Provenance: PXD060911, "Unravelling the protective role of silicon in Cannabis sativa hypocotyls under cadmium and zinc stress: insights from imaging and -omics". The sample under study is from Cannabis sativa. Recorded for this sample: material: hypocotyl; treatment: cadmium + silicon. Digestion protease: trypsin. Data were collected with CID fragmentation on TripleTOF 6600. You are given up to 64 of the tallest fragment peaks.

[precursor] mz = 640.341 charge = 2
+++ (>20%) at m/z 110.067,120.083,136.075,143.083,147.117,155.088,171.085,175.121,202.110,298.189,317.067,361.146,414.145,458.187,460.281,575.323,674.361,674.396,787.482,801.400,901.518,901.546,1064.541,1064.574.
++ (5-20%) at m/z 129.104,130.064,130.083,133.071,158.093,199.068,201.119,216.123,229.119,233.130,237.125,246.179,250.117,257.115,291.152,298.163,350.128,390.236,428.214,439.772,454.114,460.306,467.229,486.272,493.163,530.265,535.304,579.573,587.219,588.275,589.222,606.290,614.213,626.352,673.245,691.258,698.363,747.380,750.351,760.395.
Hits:
#1 NTYNLVDALTR - confident
Modified residues: none; Precursor neutral mass: 1278.667 Da
Peak labels:
y1	175.121
y4	460.281
y5	575.323
y6	674.396
y7	787.482
y8	901.518
y9	1064.574
b5	606.290
y1-NH3	158.093
b2-NH3	199.068
b3-H2O	361.146
b5-H2O	588.275
Y immonium	136.075